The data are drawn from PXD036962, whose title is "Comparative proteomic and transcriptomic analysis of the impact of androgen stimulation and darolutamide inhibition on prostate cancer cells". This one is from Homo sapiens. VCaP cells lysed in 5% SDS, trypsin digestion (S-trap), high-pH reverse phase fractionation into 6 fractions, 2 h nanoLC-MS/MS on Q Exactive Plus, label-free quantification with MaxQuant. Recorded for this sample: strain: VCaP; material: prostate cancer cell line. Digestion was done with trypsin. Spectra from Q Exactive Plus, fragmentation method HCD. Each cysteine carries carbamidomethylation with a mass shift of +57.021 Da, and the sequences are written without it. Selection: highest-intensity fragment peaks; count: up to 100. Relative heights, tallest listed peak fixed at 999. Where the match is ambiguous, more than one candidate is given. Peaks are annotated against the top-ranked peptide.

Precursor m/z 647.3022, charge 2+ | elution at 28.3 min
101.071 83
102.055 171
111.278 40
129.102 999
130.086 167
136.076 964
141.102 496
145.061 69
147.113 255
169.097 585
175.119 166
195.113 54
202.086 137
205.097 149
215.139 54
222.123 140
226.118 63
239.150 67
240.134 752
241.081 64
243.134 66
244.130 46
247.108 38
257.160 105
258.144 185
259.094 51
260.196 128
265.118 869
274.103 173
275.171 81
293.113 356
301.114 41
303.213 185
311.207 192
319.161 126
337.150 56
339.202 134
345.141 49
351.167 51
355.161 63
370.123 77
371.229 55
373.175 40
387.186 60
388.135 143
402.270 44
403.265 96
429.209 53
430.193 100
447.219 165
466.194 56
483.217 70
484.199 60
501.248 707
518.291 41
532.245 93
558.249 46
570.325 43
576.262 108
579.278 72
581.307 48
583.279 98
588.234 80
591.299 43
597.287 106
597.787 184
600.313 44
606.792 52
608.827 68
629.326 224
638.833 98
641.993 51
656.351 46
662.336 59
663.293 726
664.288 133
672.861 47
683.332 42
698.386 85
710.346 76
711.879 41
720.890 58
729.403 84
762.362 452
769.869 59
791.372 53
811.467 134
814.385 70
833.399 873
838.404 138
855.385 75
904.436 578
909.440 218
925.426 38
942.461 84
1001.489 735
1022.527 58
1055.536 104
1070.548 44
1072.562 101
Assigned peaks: y1 +K 147.113, y3 +GD 319.161, y4 +Q 447.219, y5 +E 576.262, y6 +S 663.293, y7 +V 762.362, y8 +A 833.399, y9 +A 904.436, y10 +P 1001.489, y10^2+ 501.248, b2 +YE 293.113, b5 +PAA 532.245, y1-H2O 129.102, y1-NH3 130.086, y2-H2O 244.130, y4-H2O 429.209, y4-NH3 430.193, y5-H2O 558.249, y7-NH3^2+ 373.175, a2 265.118, internal PA-CO 141.102, internal PA 169.097, internal PAA 240.134, internal AVS 258.144, internal QGD 301.114, internal PAAV 339.202, internal SEQ 345.141, internal AVSE 387.186, Imm-Q 101.071, Imm-E 102.055, Imm-Y 136.076
Candidates:
1. YEPAAVSEQGDK, probability 99%
Modifications: none
Precursor error: +1.1 ppm
Share of listed intensity explained: 65%
Observed mass: 1292.590 Da
Order not shown by the fragments: Y1-E2, G10-D11